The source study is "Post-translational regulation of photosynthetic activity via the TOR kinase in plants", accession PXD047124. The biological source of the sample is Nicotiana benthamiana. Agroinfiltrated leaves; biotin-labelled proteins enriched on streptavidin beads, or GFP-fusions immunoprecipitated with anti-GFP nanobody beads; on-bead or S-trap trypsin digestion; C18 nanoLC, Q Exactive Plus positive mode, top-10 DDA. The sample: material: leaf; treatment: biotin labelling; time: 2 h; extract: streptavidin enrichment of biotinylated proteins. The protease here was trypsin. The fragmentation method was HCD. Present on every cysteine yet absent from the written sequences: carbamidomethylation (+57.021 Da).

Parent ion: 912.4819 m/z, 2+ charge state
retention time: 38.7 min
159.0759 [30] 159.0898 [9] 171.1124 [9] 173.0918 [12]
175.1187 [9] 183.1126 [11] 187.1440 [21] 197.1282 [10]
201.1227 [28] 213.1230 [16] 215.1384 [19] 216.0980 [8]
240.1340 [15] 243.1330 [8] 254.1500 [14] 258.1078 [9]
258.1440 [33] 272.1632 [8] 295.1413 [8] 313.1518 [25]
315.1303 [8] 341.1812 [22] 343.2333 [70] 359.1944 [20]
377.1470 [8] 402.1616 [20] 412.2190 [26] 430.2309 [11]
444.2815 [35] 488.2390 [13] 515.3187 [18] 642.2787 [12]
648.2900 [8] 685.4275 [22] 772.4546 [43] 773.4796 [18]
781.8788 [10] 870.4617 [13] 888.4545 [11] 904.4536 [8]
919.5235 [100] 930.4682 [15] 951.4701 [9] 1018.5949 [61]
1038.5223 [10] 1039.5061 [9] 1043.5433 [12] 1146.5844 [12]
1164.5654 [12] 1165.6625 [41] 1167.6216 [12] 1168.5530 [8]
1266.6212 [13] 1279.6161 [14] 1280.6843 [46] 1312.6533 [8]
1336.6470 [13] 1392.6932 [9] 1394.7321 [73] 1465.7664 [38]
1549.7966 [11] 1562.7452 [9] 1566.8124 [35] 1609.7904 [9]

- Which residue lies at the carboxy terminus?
  Lysine (K)

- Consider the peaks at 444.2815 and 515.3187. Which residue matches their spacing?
  A difference of 71.0372 is observed; it matches alanine (A), residue mass 71.0371.

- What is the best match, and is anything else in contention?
  SAVTANDFVFSGLATPVK (99%)

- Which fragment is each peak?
  159.0759 is b2, 171.1124 is AV internal, 173.0918 is TA internal, 183.1126 is VT-H2O internal, 197.1282 is PV internal, 201.1227 is VT internal, 240.1340 is b3-H2O, 258.1440 is b3, 341.1812 is b4-H2O, 343.2333 is y3, 359.1944 is b4, 377.1470 is NDF internal, 402.1616 is TAND internal, 412.2190 is b5-H2O, 430.2309 is b5, 444.2815 is y4, 515.3187 is y5, 642.2787 is b7-NH3, 685.4275 is y7, 772.4546 is y8, 919.5235 is y9, 1018.5949 is y10, 1165.6625 is y11, 1280.6843 is y12, 1394.7321 is y13, 1465.7664 is y14, 1549.7966 is y15-NH3, 1566.8124 is y15